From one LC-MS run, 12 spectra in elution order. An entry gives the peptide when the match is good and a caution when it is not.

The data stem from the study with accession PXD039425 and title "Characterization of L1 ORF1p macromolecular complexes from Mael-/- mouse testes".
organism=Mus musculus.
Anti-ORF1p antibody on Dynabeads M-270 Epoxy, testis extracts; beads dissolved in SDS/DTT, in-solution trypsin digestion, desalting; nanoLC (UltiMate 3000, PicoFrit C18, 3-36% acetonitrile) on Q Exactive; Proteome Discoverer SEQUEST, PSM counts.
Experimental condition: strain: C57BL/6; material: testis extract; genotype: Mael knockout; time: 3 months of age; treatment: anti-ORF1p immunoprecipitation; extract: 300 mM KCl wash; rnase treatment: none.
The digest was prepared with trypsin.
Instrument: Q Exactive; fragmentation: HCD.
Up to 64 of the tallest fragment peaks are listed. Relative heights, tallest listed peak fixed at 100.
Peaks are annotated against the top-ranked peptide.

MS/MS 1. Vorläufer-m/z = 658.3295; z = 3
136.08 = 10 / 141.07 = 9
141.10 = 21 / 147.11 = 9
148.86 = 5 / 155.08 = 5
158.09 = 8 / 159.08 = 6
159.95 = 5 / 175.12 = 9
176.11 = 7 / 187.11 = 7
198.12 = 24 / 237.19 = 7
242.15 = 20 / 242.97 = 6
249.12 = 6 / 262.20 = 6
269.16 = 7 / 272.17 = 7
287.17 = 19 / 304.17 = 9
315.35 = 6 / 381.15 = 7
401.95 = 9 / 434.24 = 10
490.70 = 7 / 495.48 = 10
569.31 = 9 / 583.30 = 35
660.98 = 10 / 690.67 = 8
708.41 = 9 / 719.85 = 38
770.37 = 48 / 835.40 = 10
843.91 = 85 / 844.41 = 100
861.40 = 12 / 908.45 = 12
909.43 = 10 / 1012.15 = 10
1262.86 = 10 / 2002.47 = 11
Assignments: y15 2+ 13C = 844.41; y15 2+ = 843.91; y14 2+ = 770.37; y13 2+ = 719.85; y10 2+ = 583.30; b2 = 287.17; y15-NH3 2+ = 835.40; Y immonium = 136.08; b3 = 434.24; y1 = 175.12; y5-NH3 = 569.31; y1-NH3 = 158.09; y2 = 272.17; b2-H2O = 269.16; int. FT = 249.12; b1 = 159.08
Sequence: [+57.0215]-TKFTGTDSSIEYSARPR (confidence 40%); alternatively something else (confidence 60%)
Measured neutral mass: 1971.967 Da

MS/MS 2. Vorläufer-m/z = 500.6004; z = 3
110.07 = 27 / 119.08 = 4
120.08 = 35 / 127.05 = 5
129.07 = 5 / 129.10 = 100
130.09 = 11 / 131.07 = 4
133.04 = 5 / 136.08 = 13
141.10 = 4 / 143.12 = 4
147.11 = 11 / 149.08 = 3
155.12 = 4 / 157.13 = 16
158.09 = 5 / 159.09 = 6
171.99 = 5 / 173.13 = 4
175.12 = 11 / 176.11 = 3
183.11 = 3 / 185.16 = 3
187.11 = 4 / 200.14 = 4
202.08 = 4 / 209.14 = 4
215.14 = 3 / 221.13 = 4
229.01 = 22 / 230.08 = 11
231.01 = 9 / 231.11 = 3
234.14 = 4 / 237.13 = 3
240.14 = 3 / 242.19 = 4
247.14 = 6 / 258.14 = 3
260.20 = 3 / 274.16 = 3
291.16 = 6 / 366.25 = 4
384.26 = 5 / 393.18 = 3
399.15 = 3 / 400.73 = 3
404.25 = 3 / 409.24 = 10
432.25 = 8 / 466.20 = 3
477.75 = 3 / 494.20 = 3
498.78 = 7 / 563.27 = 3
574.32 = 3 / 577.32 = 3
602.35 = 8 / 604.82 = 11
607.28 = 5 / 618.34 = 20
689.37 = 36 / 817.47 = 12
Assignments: y1-H2O = 129.10; H immonium = 110.07; Y immonium = 136.08; y1 = 147.11; y11 2+ = 604.82; y1-NH3 = 130.09; y6 = 602.35; y9 2+ = 498.78; y3 = 291.16; y2 = 234.14; b6 2+ = 393.18; y4 = 404.25; b2-H2O = 274.16
Sequence: KYPDSH[+57.0215]LPTLGSK (confidence 70%); alternatively something else (confidence 30%)
Measured neutral mass: 1498.779 Da

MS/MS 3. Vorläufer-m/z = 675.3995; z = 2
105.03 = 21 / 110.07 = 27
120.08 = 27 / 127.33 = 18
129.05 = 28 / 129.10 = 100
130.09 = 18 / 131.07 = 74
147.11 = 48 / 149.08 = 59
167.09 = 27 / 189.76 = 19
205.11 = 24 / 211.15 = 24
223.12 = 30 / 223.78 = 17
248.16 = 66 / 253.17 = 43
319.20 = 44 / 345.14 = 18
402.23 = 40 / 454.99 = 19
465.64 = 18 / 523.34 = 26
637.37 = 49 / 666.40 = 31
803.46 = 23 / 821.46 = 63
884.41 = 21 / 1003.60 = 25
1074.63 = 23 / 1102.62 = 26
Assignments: none made
Sequence: not identified
Measured neutral mass: 1348.784 Da

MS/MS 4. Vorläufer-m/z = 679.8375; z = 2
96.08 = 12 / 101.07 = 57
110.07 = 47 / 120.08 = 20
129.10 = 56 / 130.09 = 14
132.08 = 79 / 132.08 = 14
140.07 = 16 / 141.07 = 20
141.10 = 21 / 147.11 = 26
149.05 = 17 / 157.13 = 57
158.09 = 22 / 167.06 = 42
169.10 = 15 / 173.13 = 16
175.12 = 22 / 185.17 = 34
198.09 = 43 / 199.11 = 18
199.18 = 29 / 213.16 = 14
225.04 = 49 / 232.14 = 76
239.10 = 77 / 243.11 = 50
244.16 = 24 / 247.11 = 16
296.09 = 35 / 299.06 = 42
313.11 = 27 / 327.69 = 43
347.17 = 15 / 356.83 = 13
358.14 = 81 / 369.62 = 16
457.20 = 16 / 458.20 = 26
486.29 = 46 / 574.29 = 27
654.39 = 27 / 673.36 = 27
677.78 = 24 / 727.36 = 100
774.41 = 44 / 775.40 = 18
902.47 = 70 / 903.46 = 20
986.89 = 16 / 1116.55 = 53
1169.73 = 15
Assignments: b3 = 358.14; y2 = 232.14; y8 = 902.47; Q immonium = 101.07; y10 = 1116.55; b2 = 243.11; y7 = 774.41; y5 = 574.29; y6 = 673.36; y1-NH3 = 158.09; y1 = 175.12; b4 = 457.20; y3 = 347.17
Sequence: [+57.0215]-GQDVQTVNIDGR (confidence 75%); alternatively something else (confidence 25%)
Measured neutral mass: 1357.660 Da

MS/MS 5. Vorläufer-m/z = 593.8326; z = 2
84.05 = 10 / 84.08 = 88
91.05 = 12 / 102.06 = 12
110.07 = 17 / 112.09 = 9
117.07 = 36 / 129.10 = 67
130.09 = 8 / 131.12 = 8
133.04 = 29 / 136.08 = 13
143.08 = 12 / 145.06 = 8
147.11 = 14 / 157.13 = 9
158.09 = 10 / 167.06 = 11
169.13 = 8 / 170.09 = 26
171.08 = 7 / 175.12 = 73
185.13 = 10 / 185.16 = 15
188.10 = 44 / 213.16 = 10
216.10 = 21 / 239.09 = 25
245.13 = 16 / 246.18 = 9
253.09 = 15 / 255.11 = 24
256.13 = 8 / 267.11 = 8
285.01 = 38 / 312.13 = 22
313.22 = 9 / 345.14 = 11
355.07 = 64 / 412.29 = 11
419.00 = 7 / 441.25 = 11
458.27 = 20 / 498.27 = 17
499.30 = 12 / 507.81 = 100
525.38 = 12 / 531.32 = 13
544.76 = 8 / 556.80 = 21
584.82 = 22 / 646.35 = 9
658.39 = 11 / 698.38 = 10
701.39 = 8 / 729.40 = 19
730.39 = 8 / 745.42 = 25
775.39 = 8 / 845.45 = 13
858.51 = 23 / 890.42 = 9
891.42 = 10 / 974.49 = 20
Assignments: y9 2+ = 507.81; y1 = 175.12; y7 = 745.42; y8 = 858.51; parent-H2O 2+ = 584.82; b2-NH3 = 312.13; y4 = 458.27; b6 = 729.40; b9-NH3 2+ = 498.27; y2-NH3 = 245.13; y9-NH3 2+ = 499.30; y6 = 658.39; y4-NH3 = 441.25; y1-NH3 = 158.09; R-NH3 immonium = 112.09; a6 = 701.39; a1 = 145.06
Sequence: [+57.0215]-DRLSSLPVSR (confidence 50%); alternatively D[+57.0215]RLSSLPVSR (confidence 35%)
Measured neutral mass: 1185.651 Da

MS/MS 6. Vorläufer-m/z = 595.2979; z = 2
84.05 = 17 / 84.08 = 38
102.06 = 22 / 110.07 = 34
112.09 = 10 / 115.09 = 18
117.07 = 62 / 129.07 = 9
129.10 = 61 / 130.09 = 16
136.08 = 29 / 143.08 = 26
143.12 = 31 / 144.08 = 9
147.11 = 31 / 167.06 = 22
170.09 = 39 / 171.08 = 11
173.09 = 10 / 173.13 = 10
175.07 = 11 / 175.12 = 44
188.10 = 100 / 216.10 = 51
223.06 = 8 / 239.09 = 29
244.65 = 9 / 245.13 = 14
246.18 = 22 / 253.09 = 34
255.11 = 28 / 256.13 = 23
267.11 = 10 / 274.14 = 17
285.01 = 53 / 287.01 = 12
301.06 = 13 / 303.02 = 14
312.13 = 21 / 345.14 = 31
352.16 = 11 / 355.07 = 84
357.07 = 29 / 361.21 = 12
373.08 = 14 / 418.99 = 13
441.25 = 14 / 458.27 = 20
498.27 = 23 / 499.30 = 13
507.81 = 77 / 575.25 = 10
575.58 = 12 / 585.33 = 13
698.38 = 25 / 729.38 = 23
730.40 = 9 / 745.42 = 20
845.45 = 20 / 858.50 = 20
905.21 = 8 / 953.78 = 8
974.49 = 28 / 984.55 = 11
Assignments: a2 = 188.10; a1 = 117.07; y1-H2O = 129.10; b2 = 216.10; K-NH3 immonium = 84.08; H immonium = 110.07; b3 = 345.14; y1 = 147.11; y8 = 974.49; y6 = 698.38; y4 = 498.27; y2 = 246.18; E immonium = 102.06; y7 = 845.45; E-H2O immonium = 84.05; y1-NH3 = 130.09; y3 = 361.21; int. HDV = 352.16
Sequence: [+57.0215]-SAEFSIHDVK (confidence 60%); alternatively something else (confidence 40%)
Measured neutral mass: 1188.581 Da

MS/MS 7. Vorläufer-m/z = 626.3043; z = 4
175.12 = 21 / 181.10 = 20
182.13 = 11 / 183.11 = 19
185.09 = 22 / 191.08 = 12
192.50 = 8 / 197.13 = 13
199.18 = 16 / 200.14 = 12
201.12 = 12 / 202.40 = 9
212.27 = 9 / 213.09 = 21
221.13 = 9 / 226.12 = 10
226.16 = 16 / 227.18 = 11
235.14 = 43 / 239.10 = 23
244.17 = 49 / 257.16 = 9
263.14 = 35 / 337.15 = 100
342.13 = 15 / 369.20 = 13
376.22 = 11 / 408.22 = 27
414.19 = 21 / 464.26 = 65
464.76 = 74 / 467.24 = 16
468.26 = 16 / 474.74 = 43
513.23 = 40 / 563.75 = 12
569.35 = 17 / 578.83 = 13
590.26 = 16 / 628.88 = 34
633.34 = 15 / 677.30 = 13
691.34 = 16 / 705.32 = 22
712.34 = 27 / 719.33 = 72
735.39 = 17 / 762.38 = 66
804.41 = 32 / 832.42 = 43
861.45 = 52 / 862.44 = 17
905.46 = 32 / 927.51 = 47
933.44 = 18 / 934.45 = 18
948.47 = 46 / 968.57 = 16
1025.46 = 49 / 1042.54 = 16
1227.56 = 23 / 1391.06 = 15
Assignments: b6 = 762.38; b7 = 861.45; y9 = 1025.46; y9 2+ = 513.23; y6 = 712.34; y11 = 1227.56; y1 = 175.12; y7 2+ = 414.19; y4 = 468.26; b5 = 633.34; b2 = 197.13; y3 = 369.20; y10 2+ = 563.75
Sequence: VPH[+57.0215]LEEVMSPVTTPTDEDVGHR (confidence 40%); alternatively [+57.0215]-VPHLEEVMSPVTTPTDEDVGHR (confidence 15%); alternatively VPHLE[+57.0215]EVMSPVTTPTDEDVGHR (confidence 15%); alternatively something else (confidence 30%)
Measured neutral mass: 2501.188 Da

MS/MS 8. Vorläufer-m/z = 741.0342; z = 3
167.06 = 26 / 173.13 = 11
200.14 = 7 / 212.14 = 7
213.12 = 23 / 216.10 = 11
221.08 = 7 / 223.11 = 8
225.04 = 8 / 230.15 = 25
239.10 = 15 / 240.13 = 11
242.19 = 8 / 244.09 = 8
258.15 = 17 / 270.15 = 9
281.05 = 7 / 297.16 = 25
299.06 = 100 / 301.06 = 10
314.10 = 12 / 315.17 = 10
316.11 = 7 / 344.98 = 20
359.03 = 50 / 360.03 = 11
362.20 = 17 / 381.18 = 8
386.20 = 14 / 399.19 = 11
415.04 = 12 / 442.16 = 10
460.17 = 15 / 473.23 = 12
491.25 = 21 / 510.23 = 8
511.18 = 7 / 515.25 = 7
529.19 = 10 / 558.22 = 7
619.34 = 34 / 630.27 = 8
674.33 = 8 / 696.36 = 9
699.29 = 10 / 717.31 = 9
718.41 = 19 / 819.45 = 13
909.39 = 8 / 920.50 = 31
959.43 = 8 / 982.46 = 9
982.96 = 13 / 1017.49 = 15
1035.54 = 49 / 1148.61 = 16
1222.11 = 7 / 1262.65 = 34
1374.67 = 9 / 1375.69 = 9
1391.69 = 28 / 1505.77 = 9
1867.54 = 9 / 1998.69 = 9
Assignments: y9 = 1035.54; y5 = 619.34; y11 = 1262.65; y8 = 920.50; y12 = 1391.69; a2 = 230.15; b3-H2O = 297.16; y4 = 491.25; y6 = 718.41; b2 = 258.15; y3 = 362.20; y10 = 1148.61; y19-NH3 2+ = 1017.49; b4 = 386.20; y7 = 819.45; y18 2+ 13C = 982.96; y4-H2O = 473.23; b2-H2O = 240.13; int. NT = 216.10; b7-H2O = 699.29; b3 = 315.17; y12-NH3 = 1374.67; y12 2+ = 696.36; y18 2+ = 982.46; b7 = 717.31; b9 = 959.43; int. EN = 244.09; b6 = 630.27; int. AED = 316.11; b5 = 515.25
Sequence: [+57.0215]-ISGAEDSIENIDTTVKENTK (confidence 75%); alternatively something else (confidence 25%)
Measured neutral mass: 2220.081 Da

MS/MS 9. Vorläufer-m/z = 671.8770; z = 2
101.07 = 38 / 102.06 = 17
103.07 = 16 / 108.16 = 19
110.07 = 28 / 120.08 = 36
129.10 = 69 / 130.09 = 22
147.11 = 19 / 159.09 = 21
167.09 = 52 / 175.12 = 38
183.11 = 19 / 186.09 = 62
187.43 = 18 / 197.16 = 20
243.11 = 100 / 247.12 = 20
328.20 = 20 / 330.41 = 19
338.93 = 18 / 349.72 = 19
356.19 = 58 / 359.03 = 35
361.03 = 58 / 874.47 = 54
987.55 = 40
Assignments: b3 = 243.11; b2 = 186.09; b4 = 356.19; y9 = 874.47; y10 = 987.55; y1 = 175.12; a1 = 101.07; a4 = 328.20
Sequence: [+57.0215]-AGGLLGTGSGLNLR (confidence 40%); alternatively something else (confidence 60%)
Measured neutral mass: 1341.739 Da

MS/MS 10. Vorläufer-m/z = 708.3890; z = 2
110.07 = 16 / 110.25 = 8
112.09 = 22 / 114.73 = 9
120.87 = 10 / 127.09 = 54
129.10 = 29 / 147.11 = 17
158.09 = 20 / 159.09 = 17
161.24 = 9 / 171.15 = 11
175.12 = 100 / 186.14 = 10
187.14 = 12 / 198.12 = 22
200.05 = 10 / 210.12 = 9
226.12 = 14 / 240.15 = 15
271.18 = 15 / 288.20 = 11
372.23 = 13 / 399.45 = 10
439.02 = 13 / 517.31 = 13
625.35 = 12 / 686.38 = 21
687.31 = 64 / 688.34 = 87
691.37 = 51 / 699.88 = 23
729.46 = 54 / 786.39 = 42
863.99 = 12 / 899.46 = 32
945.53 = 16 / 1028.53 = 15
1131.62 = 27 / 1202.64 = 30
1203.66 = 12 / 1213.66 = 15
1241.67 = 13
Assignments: y1 = 175.12; b5 = 687.31; y6 = 729.46; b6 = 786.39; b7 = 899.46; y10 = 1202.64; y9 = 1131.62; parent-NH3 2+ = 699.88; R-NH3 immonium = 112.09; y1-NH3 = 158.09; W immonium = 159.09; y8 = 945.53; y2-NH3 = 271.18; a10 = 1213.66; b10 = 1241.67; y3-NH3 = 372.23; y4 = 517.31; y2 = 288.20; a1 = 186.14
Sequence: [+57.0215]-RAWTDVIQTLR (confidence 85%); alternatively something else (confidence 15%)
Mods: carbamidomethylation on the N-terminus; Calculated monoisotopic mass: 1414.7681 Da; Measured neutral mass: 1414.763 Da

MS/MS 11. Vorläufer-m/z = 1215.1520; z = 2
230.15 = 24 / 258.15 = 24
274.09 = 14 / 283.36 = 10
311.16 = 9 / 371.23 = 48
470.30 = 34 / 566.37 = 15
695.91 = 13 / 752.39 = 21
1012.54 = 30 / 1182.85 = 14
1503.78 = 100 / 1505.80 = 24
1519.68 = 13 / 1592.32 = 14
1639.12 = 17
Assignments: y15 = 1503.78; b3 = 371.23; b4 = 470.30; y10 = 1012.54; a2 = 230.15; b2 = 258.15; y15 2+ = 752.39
Sequence: [+57.0215]-SLLVLDEVPPAPEPPTSISPASR (confidence 40%); alternatively something else (confidence 60%)
Measured neutral mass: 2428.289 Da

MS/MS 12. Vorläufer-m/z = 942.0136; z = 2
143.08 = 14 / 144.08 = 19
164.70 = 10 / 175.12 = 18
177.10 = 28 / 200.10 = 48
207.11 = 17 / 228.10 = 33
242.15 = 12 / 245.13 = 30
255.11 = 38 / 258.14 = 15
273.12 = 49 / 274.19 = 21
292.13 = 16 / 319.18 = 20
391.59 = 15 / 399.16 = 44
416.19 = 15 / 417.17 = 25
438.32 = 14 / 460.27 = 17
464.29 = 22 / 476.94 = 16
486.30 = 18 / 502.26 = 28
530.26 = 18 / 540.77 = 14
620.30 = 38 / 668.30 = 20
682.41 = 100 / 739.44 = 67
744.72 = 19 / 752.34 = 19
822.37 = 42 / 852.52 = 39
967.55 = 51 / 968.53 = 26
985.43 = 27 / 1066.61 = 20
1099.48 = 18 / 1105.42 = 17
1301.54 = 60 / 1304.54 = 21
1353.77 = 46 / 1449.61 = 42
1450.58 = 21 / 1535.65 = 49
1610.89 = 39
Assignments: y6 = 682.41; y7 = 739.44; y9 = 967.55; b2 = 273.12; y13 = 1353.77; b4-H2O = 399.16; y16 = 1610.89; y8 = 852.52; b2-H2O = 255.11; a2 = 245.13; a5 = 502.26; b4 = 417.17; y10 = 1066.61; a1 = 144.08; b5 = 530.26; y2-H2O = 258.14
Sequence: [+57.0215]-NTSGLSSLVDLGPPLVEK (confidence 40%); alternatively something else (confidence 60%)
Measured neutral mass: 1882.013 Da